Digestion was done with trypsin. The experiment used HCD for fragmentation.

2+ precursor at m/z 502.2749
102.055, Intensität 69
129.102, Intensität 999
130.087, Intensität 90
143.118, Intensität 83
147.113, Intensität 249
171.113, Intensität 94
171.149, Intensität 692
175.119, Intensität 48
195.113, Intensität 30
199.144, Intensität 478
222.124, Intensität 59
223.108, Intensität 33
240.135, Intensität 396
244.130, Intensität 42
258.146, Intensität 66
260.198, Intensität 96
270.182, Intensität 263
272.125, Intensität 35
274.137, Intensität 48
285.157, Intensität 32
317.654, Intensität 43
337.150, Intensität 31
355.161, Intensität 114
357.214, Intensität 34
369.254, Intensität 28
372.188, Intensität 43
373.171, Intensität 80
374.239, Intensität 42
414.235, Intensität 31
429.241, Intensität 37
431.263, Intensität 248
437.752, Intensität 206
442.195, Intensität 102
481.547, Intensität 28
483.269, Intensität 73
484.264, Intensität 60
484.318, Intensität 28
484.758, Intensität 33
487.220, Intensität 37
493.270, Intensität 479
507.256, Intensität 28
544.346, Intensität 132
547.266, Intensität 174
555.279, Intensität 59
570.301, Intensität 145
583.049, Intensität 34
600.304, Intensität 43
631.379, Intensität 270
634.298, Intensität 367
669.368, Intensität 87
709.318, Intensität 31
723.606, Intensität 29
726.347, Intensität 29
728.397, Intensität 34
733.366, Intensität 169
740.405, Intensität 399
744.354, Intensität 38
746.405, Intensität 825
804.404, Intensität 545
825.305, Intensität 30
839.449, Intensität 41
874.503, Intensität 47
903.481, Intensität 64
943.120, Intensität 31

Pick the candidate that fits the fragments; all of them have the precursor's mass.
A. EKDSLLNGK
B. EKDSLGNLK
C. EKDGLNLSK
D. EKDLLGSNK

It is B, EKDSLGNLK. b and y ions matched: 9 for A, 12 for B, 7 for C and 7 for D.

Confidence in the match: high
Peak assignments:
* 102.055 = a1
* 129.102 = y1-H2O
* 130.087 = y1-NH3
* 143.118 = LG-CO internal
* 147.113 = y1
* 171.113 = LG internal
* 240.135 = b2-H2O
* 244.130 = KD internal
* 258.146 = b2
* 260.198 = y2
* 285.157 = LGN internal
* 355.161 = b3-H2O
* 357.214 = y3-NH3
* 372.188 = SLGN internal
* 373.171 = b3
* 374.239 = y3
* 414.235 = y4-NH3
* 429.241 = y8-NH3^2
* 431.263 = y4
* 437.752 = y8^2
* 442.195 = b4-H2O
* 493.270 = p-H2O^2
* 544.346 = y5
* 555.279 = b5-H2O
* 631.379 = y6
* 726.347 = b7-H2O
* 728.397 = y7-H2O
* 744.354 = b7
* 746.405 = y7
* 874.503 = y8